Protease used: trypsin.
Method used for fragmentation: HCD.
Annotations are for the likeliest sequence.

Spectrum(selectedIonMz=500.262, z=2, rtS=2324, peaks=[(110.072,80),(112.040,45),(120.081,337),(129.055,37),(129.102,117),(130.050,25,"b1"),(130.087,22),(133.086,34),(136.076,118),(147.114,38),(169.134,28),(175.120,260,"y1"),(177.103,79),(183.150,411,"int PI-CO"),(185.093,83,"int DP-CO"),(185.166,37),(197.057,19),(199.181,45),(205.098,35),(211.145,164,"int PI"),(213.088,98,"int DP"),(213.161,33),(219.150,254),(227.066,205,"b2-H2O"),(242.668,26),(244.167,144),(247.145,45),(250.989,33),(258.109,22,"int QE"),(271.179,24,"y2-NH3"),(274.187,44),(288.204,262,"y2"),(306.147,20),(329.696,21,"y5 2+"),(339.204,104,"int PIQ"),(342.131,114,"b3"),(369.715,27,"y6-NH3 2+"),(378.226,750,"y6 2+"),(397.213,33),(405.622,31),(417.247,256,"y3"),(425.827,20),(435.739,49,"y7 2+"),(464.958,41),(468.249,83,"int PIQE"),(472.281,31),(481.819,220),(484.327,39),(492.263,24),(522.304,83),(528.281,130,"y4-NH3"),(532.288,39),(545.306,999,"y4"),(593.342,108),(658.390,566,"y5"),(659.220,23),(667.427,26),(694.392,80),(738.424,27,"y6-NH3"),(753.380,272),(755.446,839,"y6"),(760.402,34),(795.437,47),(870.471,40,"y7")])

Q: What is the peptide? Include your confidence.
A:
#1 [+42.0106]-SDPIQEIR, very strong, 99%

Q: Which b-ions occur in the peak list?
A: b1 and b3.